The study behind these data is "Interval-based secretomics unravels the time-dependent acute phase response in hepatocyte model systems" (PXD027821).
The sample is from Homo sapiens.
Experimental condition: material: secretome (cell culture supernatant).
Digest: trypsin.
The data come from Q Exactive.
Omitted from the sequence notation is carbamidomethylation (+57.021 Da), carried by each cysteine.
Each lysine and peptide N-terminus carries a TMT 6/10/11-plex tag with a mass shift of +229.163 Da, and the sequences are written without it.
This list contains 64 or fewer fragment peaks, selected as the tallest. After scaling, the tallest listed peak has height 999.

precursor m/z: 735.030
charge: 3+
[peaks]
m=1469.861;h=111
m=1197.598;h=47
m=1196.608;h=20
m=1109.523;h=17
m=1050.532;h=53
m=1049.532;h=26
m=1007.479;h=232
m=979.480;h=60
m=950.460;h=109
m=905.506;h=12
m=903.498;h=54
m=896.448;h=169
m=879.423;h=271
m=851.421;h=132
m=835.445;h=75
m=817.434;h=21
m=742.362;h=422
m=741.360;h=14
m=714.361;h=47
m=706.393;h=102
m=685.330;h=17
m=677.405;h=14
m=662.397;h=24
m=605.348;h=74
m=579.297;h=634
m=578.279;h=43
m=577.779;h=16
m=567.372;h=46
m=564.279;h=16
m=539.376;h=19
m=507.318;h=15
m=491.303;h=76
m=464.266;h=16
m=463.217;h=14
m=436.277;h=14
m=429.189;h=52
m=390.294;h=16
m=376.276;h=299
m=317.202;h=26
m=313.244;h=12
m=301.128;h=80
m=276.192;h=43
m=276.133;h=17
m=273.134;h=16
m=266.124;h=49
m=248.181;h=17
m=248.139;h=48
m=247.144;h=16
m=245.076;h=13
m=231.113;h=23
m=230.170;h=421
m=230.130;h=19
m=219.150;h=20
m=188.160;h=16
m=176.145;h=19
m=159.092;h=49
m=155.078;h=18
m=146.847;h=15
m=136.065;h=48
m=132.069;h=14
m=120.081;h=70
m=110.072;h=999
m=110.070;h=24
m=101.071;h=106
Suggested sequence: SFDYHQFVDETNDK [99%]
Elemental formula: C93[13C]8H145N21[15N]2O32; Explained intensity: 79%; Protein match: Apolipoprotein B-100 (APOB, P04114); Residues: 2429-2442; Protein's organism: Homo sapiens; Observed mass: 2202.068 Da
Annotation: 376.28: y1 +K; 491.30: y2 +D; 605.35: y3 +N; 706.39: y4 +T; 950.46: y6 +DE; 1049.53: y7 +V; 1196.61: y8 +F; 317.20: b1 +S; 464.27: b2 +F; 579.30: b3 +D; 742.36: b4 +Y; 879.42: b5 +H; 1007.48: b6 +Q; 577.78: b7^2 +F; 436.28: a2; 851.42: a5; 979.48: a6; 219.15: FV-28 internal; 245.08: DE internal; 247.14: FV internal; 248.14: QF-28 internal; 266.12: HQ internal; 273.13: YH-28 internal; 276.13: QF internal; 301.13: YH internal; 429.19: YHQ internal; 101.07: Imm-Q; 110.07: Imm-H; 120.08: Imm-F; 230.17: cleaved tag